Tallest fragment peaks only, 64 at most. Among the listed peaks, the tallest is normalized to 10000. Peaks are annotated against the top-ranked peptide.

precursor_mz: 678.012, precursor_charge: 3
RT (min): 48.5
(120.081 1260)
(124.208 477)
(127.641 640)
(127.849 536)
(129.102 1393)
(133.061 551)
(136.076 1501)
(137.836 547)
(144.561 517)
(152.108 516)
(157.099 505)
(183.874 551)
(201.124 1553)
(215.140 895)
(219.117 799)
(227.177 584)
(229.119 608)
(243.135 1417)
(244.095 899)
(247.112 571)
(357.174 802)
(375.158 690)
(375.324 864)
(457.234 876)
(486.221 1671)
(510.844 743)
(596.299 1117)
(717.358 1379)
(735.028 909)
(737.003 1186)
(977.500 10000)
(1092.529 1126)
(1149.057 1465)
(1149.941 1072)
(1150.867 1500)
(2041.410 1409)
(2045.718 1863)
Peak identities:
129.102,y1-18
201.124,a2
215.140,internal EI-28
227.177,internal II
229.119,b2
243.135,internal EI
244.095,internal DQ
357.174,b3
486.221,b4
596.299,y10^2+
717.358,y12^2+
977.500,y8
1092.529,y9
Candidate: LDQEIIEVDPDTKEM(+15.99)LK - probable
Modifications: oxidation on M15
Elemental formula: C87H146N20O33S
Calculated monoisotopic mass: 2031.0082 Da
Protein match: Small ribosomal subunit protein eS17 (RPS17, P08708)
Precursor neutral mass: 2031.014 Da
Order not fixed by the main ion series: L1-D2, I6-E7, P10-K17

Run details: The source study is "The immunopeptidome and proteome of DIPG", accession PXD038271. Sample source (organism): Homo sapiens. Sample conditions: strain: SU-DIPG35; material: cultured cells; health: diffuse intrinsic pontine glioma; medium: tumor stem medium; extract: HLA-A2 peptide pull-down (BB7.2); method: Q Exactive Plus, nanoLC-MS/MS DDA. The peptides were analyzed without enzymatic digestion.